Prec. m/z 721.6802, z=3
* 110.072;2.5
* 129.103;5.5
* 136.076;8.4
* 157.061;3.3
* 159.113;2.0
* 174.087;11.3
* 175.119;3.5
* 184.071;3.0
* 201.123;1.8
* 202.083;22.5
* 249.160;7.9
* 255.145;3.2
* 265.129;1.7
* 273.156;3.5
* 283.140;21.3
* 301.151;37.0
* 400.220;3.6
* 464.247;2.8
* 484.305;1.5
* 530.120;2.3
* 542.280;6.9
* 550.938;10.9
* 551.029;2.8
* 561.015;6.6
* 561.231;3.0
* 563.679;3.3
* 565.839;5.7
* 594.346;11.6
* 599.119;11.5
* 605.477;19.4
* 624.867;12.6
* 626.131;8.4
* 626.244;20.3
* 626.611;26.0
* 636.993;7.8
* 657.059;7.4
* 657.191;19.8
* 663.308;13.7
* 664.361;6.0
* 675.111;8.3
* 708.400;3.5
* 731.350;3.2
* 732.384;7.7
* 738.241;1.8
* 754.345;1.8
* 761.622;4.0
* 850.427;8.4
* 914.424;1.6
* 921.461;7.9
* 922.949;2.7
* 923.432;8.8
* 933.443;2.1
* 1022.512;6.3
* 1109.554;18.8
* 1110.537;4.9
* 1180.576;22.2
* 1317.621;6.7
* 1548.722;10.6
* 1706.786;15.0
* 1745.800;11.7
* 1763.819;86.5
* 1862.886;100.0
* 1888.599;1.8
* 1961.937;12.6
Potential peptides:
1. NSVVGSASGSHASTAGETVTSTR (high)
Monoisotopic mass: 2162.0200 Da; Precursor error: -0.6 ppm; Source protein: DNA-directed RNA polymerase subunit beta (Tb11.03.0450, Q387I8); Position in protein: 5-27; Protein's organism: Trypanosoma brucei; Precursor neutral mass: 2162.019 Da; Order taken from the database: N1-S2, S6-A7, G9-H11, G16-E17, T18-V19, T20-T22
Fragment ions:
| m/z | ion |
|---|---|
| 110.072 | H immonium |
| 174.087 | a2 |
| 175.119 | y1 |
| 184.071 | b2-H2O |
| 201.123 | int. TV |
| 202.083 | b2 |
| 273.156 | a3 |
| 283.140 | b3-H2O |
| 301.151 | b3 |
| 400.220 | b4 |
| 464.247 | y4 |
| 664.361 | y6 |
| 731.350 | y15^2 |
| 850.427 | y8 |
| 921.461 | y9 |
| 922.949 | y20-H2O^2 |
| 923.432 | y20-NH3^2 |
| 1022.512 | y10 |
| 1109.554 | y11 |
| 1180.576 | y12 |
| 1548.722 | y16 |
| 1706.786 | y18 |
| 1745.800 | y19-H2O |
| 1763.819 | y19 |
| 1862.886 | y20 |
| 1961.937 | y21 |

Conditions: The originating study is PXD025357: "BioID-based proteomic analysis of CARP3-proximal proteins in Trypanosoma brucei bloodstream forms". The origin of the sample is Trypanosoma brucei. The study asks which proteins lie close to the flagellar tip protein CARP3, which is needed for social motility and tsetse fly salivary gland colonization in Trypanosoma brucei. Recorded for this sample: material: cells; time: bloodstream form. Peptides were generated by digestion with trypsin. Instrument | Q Exactive. Where isotope peaks gave a fragment's charge, it was converted to its singly charged m/z.